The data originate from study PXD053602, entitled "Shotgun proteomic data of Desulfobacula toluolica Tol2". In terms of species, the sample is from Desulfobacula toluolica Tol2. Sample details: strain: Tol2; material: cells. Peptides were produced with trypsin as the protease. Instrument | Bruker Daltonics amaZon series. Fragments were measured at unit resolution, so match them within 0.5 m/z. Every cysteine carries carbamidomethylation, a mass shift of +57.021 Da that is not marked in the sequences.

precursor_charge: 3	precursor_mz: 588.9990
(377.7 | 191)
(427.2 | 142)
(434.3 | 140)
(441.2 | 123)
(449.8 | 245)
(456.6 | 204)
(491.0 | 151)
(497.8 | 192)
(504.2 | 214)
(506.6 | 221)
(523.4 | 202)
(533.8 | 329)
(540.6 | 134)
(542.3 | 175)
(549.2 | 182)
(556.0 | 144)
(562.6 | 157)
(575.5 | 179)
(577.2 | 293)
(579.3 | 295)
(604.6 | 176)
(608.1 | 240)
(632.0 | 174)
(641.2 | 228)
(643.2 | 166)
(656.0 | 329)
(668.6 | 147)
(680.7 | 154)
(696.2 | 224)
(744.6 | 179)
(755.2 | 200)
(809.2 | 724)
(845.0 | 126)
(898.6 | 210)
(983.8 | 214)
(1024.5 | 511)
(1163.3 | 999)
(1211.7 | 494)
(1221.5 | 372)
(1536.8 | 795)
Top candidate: VEKEIGELLIVHEKE
Estimated confidence: high, 99%
Next best: -
Matched intensity: 38%
Backbone bonds with an ion: 10 of 14
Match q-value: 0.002
From protein: Pal: predicted phenylalanine ammonia-lyase (pal, K0N7R8)
Residues: 526-540
Neutral mass: 1763.975 Da
Peak assignments:
(377.7 | 191) = y6(2+)
(427.2 | 142) = y11(3+)
(434.3 | 140) = y7(2+)
(441.2 | 123) = b8-NH3(2+) or b8-H2O(2+)
(449.8 | 245) = b8(2+)
(456.6 | 204) = none
(491.0 | 151) = y8(2+)
(497.8 | 192) = none
(504.2 | 214) = none
(506.6 | 221) = b9(2+)
(523.4 | 202) = none
(533.8 | 329) = none
(540.6 | 134) = none
(542.3 | 175) = y4
(549.2 | 182) = none
(556.0 | 144) = none
(562.6 | 157) = b10(2+)
(575.5 | 179) = none
(577.2 | 293) = none
(579.3 | 295) = none
(604.6 | 176) = none
(608.1 | 240) = none
(632.0 | 174) = none
(641.2 | 228) = y5
(643.2 | 166) = none
(656.0 | 329) = b6
(668.6 | 147) = none
(680.7 | 154) = b12(2+)
(696.2 | 224) = none
(744.6 | 179) = none
(755.2 | 200) = none
(809.2 | 724) = b14(2+)
(845.0 | 126) = none
(898.6 | 210) = b8
(983.8 | 214) = none
(1024.5 | 511) = none
(1163.3 | 999) = none
(1211.7 | 494) = none
(1221.5 | 372) = none
(1536.8 | 795) = y13